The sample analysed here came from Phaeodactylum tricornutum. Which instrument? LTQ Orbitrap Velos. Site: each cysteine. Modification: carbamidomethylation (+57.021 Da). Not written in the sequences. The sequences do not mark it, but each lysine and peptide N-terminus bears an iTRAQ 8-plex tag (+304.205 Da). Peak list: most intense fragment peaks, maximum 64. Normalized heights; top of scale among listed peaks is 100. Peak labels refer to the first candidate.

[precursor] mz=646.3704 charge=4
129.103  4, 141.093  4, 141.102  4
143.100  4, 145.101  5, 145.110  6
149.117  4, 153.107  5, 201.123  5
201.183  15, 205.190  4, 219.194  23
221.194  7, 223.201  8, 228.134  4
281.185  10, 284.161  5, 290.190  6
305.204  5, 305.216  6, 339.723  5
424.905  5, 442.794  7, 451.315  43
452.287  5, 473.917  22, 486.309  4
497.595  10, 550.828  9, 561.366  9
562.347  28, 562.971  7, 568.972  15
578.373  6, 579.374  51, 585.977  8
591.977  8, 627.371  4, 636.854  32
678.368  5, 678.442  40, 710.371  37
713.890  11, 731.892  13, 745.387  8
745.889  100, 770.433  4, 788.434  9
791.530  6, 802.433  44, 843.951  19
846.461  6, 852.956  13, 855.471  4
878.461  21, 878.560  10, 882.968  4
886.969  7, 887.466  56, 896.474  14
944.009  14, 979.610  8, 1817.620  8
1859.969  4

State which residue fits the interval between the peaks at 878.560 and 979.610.
Between the peaks lies a gap of 101.050, matching threonine (T), for which the residue mass is 101.048.

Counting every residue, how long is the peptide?
It has 15 residues.

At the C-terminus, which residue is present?
K, that is, lysine.

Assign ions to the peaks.
- SL internal, 201.123
- VQ internal, 228.134
- y2++, 290.190
- whole tag, 305.216
- y3++, 339.723
- b2++, 442.794
- y1+, 451.315
- b1+, 452.287
- b3++, 486.309
- b4++, 550.828
- y2-H2O+, 561.366
- y2-NH3+, 562.347
- y2+, 579.374
- b6++, 636.854
- y3+, 678.442
- b7++, 710.371
- b8++, 745.889
- y4+, 791.530
- b9++, 802.433
- b10-H2O++, 843.951
- b10++, 852.956
- y5+, 878.560
- b11-H2O++, 887.466
- b11++, 896.474
- b12-H2O++, 944.009
- y6+, 979.610

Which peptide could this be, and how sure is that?
FKSEGDM(ox)ALTSLVQK
Probability correct: 99%

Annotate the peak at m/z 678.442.
The peak at m/z 678.442 is assigned to y3+, which represents the last 3 residues (VQK), charge 1+.

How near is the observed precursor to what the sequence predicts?
m/z (calc) = 646.3711; error = -1.1 ppm.

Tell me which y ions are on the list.
y1, y2, y3, y4, y5 and y6.